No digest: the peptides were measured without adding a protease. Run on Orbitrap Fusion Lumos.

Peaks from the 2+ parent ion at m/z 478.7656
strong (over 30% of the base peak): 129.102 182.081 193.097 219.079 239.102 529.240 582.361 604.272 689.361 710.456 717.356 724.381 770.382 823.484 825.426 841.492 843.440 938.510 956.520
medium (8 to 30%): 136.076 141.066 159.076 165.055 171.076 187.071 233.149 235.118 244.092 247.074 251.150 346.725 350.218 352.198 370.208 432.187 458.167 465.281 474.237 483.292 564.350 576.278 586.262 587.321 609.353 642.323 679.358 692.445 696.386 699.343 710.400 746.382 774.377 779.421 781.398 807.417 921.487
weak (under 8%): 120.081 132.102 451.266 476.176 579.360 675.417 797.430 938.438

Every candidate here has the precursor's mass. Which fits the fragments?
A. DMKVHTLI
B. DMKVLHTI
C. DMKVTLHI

B.

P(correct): 0.99
Peak annotations:
956.520 → precursor
724.381 → b6
710.456 → y6
841.492 → y7
825.426 → b7
823.484 → y7-H2O
219.079 → a2
582.361 → y5
233.149 → y2
564.350 → y5-H2O
692.445 → y6-H2O
696.386 → a6
352.198 → y3-H2O
370.208 → y3
474.237 → b4
465.281 → y4-H2O
807.417 → b7-H2O
587.321 → b5
346.725 → y6-H2O++
483.292 → y4
350.218 → internal VLH
247.074 → b2
797.430 → a7
451.266 → internal VLHT
132.102 → y1
Likely co-fragmented peptide: GEGALPHEF/2 at m/z 478.73, with b2 187.071, b3 244.092, y3 432.187, y4 529.240, y5 642.323, y7 770.382